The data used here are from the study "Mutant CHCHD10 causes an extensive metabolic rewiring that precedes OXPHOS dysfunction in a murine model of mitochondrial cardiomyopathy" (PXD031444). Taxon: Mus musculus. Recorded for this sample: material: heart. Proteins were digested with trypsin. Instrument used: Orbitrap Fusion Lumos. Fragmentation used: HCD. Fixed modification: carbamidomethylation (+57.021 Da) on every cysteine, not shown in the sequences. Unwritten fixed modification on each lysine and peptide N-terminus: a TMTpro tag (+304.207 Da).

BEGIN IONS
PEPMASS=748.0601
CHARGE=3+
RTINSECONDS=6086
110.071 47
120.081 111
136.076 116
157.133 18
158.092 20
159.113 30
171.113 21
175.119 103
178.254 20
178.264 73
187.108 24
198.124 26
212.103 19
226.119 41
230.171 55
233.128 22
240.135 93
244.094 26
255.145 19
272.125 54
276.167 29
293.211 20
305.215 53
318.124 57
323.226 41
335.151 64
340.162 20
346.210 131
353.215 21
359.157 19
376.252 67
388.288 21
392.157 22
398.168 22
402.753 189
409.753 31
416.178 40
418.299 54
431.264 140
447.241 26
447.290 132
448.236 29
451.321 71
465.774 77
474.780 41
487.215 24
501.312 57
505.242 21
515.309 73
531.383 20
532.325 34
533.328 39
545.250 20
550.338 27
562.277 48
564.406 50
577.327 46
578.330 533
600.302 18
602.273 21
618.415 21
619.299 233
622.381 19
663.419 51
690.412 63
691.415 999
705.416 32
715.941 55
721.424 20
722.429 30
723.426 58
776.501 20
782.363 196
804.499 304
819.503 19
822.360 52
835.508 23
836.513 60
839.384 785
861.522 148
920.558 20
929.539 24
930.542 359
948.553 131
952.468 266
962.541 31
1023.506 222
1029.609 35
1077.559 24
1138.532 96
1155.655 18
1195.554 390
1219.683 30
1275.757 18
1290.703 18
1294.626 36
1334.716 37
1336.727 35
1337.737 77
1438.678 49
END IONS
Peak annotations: 691.415 b4, 839.384 y7, 578.330 b3, 1195.554 y11, 930.542 b7-18, 804.499 b5, 952.468 y8, 619.299 y5, 1023.506 y9, 782.363 y6, 861.522 b6, 447.290 b2, 948.553 b7, 136.076 imm. Y, 175.119 y1, 1138.532 y10, 376.252 b1, 335.151 y2, 318.124 y2-17, 272.125 internal VGD, 305.215 tag ion, 822.360 y7-17, 663.419 a4, 1438.678 y14, 562.277 y4, 1294.626 y12, 1029.609 b8-18, 159.113 internal SV-28, 448.236 y3, 550.338 a3, 244.094 internal GDA, 187.108 internal SV, 392.157 internal GYGN, 171.113 internal LG, 602.273 y5-17, 776.501 a5, 158.092 y1-17, 920.558 a7, 545.250 y4-17, 359.157 internal SVGD, 1290.703 b11
Putative peptide: AAMLLGSVGDALGYGNICR 99%
PTMs: only the fixed ones
Formula: C90[13C]7H161N25[15N]2O29S2
Mass error: +0.6 ppm
Backbone bonds with an ion: 18 of 18
Protein match: Inactive ADP-ribosyltransferase ARH2 (Adprhl1, Q8BGK2)
Location: 6-24